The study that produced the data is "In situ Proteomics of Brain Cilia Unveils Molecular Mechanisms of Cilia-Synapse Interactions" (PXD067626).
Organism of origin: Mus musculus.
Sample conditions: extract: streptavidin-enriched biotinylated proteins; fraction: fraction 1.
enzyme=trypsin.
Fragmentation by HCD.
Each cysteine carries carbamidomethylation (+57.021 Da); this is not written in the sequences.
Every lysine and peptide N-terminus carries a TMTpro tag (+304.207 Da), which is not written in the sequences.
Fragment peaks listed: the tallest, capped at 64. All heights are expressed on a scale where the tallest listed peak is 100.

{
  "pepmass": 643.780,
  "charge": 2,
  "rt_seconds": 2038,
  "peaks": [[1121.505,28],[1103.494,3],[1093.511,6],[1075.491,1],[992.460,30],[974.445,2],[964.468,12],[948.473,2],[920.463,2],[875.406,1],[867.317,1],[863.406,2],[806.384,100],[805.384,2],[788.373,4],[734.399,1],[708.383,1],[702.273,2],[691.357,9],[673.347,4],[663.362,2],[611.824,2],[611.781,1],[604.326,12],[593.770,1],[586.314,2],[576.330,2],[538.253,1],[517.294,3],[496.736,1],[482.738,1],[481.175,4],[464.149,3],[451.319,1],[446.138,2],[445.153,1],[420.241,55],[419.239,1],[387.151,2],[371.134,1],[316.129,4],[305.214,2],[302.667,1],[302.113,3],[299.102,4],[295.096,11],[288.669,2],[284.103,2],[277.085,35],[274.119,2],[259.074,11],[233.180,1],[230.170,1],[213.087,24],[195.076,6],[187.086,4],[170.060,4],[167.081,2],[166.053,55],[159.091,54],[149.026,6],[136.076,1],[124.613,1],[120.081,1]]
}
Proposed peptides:
1) DPSSDWEM(+15.99) (very strong)
Mods: oxidation on M8; Molecular formula: C48[13C]7H80N10[15N]2O21S; Calculated mass: 1285.5457 Da; Bonds covered: 7 of 7; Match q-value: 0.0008; From protein: Cell division cycle protein 16 homolog (Cdc16, Q8R349); Residues: 116-123; Species: Mus musculus; Measured neutral mass: 1285.545 Da; Peptide ends: one end was not made by the enzyme
Annotation:
immonium W	159.091
y1	166.053
DW-28 internal	274.119
y2-18	277.085
y2	295.096
DW internal	302.113
tag ion	305.214
WE internal	316.129
PSSD internal	387.151
b1	420.241
y3	481.175
b2	517.294
a3	576.330
b3-18	586.314
b3	604.326
prec-64^2+	611.781
a4	663.362
b4-18	673.347
b4	691.357
PSSDWE internal	702.273
b5-18	788.373
b5	806.384
y7	867.317
a6	964.468
b6-18	974.445
b6	992.460
a7	1093.511
b7-18	1103.494
b7	1121.505